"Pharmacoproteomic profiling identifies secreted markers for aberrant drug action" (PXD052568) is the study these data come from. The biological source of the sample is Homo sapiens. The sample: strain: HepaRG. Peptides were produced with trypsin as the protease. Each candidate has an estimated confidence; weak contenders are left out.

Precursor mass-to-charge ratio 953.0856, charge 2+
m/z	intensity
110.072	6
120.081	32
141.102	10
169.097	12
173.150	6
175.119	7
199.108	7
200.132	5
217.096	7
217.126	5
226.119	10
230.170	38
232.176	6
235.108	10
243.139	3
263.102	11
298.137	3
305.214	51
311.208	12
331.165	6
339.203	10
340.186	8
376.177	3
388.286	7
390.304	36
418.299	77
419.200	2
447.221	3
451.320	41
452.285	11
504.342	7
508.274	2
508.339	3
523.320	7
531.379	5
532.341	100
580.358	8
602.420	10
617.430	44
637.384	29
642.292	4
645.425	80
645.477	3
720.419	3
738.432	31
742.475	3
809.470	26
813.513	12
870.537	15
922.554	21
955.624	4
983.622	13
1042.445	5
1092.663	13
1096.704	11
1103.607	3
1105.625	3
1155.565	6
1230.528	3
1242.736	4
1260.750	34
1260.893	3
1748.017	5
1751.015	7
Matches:
1. [TMTpro]-INLPAGILATGEK[TMTpro] (confident, 99%)
Modified residues: a TMTpro tag on the N-terminus and a TMTpro tag on K13
Molecular formula: C74[13C]14H151N17[15N]4O24
Mass error: -1.3 ppm
Share of listed intensity explained: 74%
Source protein: Cyclin-dependent kinase 13 (CDK13, Q14004)
Taxon: Homo sapiens
Peaks accounted for: {"internal-PA-CO": 141.102, "internal-PA": 169.097, "internal-PAG": 226.119, "tag ion": 305.214, "internal-LPAG": 339.203, "a1": 390.304, "b1": 418.299, "y1": 451.320, "internal-PAGIL": 452.285, "a2": 504.342, "internal-PAGILA": 523.320, "b2": 532.341, "y2": 580.358, "a3": 617.430, "y3": 637.384, "b3": 645.425, "y4-H2O": 720.419, "y4": 738.432, "b4": 742.475, "y5": 809.470, "b5": 813.513, "b6": 870.537, "y6": 922.554, "a7": 955.624, "b7": 983.622, "y8": 1092.663, "b8": 1096.704, "y10-H2O": 1242.736, "y10": 1260.750}